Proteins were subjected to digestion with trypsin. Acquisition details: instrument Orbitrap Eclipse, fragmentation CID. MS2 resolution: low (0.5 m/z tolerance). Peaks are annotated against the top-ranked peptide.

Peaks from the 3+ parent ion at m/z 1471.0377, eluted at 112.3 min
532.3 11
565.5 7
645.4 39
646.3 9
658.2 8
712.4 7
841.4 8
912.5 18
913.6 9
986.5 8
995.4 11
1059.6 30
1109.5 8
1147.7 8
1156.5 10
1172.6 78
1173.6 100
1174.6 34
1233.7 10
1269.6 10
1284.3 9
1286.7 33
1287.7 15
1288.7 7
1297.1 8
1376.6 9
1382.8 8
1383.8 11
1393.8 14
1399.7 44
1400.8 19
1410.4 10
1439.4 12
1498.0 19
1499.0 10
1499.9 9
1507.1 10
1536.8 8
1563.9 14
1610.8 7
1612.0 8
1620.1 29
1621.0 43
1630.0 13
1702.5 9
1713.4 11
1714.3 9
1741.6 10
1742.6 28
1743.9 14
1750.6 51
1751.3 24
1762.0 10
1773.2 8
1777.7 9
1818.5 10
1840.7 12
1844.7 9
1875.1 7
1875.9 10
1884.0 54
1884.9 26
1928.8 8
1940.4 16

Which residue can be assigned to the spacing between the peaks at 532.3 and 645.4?
The gap amounts to 113.1; the matching residue is leucine or isoleucine (L/I) at residue mass 113.1.

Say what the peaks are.
m/z 565.5: y(2) +NK(tmtpro)
m/z 712.4: y(3) +M(ox)
m/z 841.4: y(4) +E
m/z 912.5: y(5) +A
m/z 1059.6: y(6) +F
m/z 1173.6: y(7) +N
m/z 1286.7: y(8) +L
m/z 1399.7: y(9) +L
m/z 1147.7: y(17)(2+)
m/z 1233.7: y(19)(2+) +GD
m/z 1284.3: y(20)(2+) +T
m/z 1713.4: y(28)(2+)
m/z 1777.7: y(29)(2+) +E
m/z 1884.0: y(31)(2+) +PD
m/z 1940.4: y(32)(2+) +L
m/z 532.3: b(2) +(tmtpro)-NI
m/z 645.4: b(3) +L
m/z 986.5: b(6) +PDE
m/z 1172.6: b(8) +GE
m/z 1269.6: b(9) +P
m/z 1844.7: b(14)
m/z 1383.8: b(23)(2+)
m/z 1507.1: b(25)(2+) +FV
m/z 1750.6: b(29)(2+)
m/z 1156.5: y(7)-NH3
m/z 1382.8: y(9)-NH3
m/z 1928.8: b(15)-NH3
m/z 1610.8: b(27)-H2O(2+)
m/z 1620.1: y(26)(2+) or b(27)(2+)
m/z 1743.9: b(13) or y(12)-NH3
m/z 646.3: b(3)+i
m/z 913.6: y(5)+i
m/z 1174.6: y(7)+i
m/z 1287.7: y(8)+i
m/z 1400.8: y(9)+i

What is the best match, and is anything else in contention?
#1 (tmtpro)-NILPDEGEPTDEETTGDISDSMDFVLLNFAEM(ox)NK(tmtpro) (prob. 99%)

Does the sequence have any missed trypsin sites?
No missed sites.

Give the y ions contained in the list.
y2, y3, y4, y5, y6, y7, y8, y9, y17, y19, y20, y28, y29, y31 and y32.